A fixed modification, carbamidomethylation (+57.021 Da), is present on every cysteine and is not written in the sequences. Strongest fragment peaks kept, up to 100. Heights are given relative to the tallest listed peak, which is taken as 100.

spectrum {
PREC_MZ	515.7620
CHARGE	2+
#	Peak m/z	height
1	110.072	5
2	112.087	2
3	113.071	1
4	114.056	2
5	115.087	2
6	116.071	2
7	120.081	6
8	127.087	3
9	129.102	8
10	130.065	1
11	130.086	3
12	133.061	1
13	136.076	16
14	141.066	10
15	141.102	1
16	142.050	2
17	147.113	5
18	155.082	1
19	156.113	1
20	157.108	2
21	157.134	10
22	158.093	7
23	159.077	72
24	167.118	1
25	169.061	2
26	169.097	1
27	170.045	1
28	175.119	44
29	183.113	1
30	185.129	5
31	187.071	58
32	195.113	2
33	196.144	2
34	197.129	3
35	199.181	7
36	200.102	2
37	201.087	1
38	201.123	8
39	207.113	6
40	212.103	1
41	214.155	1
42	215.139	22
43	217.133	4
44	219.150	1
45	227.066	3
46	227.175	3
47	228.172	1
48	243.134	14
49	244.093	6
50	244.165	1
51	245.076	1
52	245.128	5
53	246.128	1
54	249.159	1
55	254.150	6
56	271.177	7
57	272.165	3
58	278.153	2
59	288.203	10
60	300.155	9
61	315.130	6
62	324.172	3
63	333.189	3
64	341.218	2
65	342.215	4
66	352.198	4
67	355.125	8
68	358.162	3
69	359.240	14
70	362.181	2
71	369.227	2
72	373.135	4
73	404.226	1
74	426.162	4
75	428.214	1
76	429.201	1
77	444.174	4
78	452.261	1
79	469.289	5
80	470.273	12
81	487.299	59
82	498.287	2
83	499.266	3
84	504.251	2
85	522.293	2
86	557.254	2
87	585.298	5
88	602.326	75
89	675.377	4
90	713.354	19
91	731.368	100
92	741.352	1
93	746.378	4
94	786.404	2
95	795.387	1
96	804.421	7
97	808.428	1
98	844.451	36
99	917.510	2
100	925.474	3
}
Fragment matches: y1 +R (175.119); y2 +L (288.203); y3 +A (359.240); y4 +Q (487.299); y5 +D (602.326); y6 +E (731.368); y7 +L (844.451); b2 +DA (187.071); b3 +L (300.155); b4 +E (429.201); y1-H2O (157.108); y1-NH3 (158.093); y2-NH3 (271.177); y3-NH3 (342.215); y4-H2O (469.289); y4-NH3 (470.273); y5-NH3 (585.298); y6-H2O (713.354); b2-H2O (169.061); a2 (159.077); AL-CO internal (157.134); AL internal (185.129); QA internal (200.102); LE-CO internal (215.139); ED-H2O internal (227.066); LE internal (243.134); DQ internal (244.093); ED internal (245.076); DQA internal (315.130); EDQ-H2O internal (355.125); LED internal (358.162); EDQ internal (373.135); DQAL internal (428.214); EDQA internal (444.174); immonium R-NH3 (112.087)
Call: DALEDQALR (99%)
Calculated monoisotopic mass: 1029.5091 Da; Intensity explained: 77%; Backbone bonds with an ion: 7 of 8; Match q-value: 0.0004; Residues the ladder does not order: D1-A2

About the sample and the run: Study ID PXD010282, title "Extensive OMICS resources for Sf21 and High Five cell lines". Species listed for the study: Spodoptera frugiperda and Trichoplusia ni. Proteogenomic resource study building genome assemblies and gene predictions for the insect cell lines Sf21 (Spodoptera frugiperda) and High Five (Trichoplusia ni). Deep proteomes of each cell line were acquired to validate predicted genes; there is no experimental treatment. Conditions of this sample: strain: Sf21; material: cells; extract: tryptic peptides, high pH reversed-phase prefractionated; method: MaxQuant Andromeda peak list, HCD FTMS. Proteins were proteolysed with trypsin. Processing: isotope clusters collapsed and converted to charge 1; other peaks left as measured.